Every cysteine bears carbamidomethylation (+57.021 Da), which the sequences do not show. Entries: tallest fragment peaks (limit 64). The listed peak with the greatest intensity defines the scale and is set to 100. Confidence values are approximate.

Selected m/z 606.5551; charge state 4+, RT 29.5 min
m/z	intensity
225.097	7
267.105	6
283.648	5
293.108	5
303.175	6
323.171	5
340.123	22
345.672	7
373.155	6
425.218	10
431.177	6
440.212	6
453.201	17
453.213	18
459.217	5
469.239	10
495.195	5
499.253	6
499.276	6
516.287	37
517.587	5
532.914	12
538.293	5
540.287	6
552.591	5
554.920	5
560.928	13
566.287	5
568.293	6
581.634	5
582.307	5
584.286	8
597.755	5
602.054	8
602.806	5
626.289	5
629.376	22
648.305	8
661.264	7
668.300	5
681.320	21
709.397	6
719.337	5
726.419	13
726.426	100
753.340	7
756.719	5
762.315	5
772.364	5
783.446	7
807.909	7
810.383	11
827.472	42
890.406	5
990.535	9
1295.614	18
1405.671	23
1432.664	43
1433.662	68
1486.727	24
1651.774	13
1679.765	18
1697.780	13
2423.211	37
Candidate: HSDIIDQKTEEHYTPLNNIR 99%
Modifications: none | Molecular formula: C104H163N31O36 | Calculated mass: 2422.1877 Da | Error: +1.5 ppm | Intensity explained: 59% | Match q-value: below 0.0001 | Protein's organism: Caulobacter vibrioides | Measured neutral mass: 2422.191 Da
Peak annotations: y4 516.287, y5 629.376, y6 726.426, y7 827.472, y8 990.535, y12 1486.727, y13(2+) 807.909, y14(3+) 581.634, b2 225.097, b3 340.123, b4 453.213, b5 566.287, b5(2+) 283.648, b6 681.320, b8(2+) 469.239, b10(2+) 584.286, b12 1433.662, b13(3+) 532.914, b14 1697.780, y4-17 499.253, y6-17 709.397, b14-18 1679.765, a5 538.293, a12 1405.671, precursor-18(4+) 602.054

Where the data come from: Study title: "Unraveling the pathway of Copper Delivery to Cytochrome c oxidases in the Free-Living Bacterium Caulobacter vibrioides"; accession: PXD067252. Derived from Caulobacter vibrioides NA1000. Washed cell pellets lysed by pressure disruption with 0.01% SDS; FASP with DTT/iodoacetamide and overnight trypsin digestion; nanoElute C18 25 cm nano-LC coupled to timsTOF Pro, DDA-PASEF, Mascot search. For digestion, trypsin was used. Acquired on timsTOF Pro.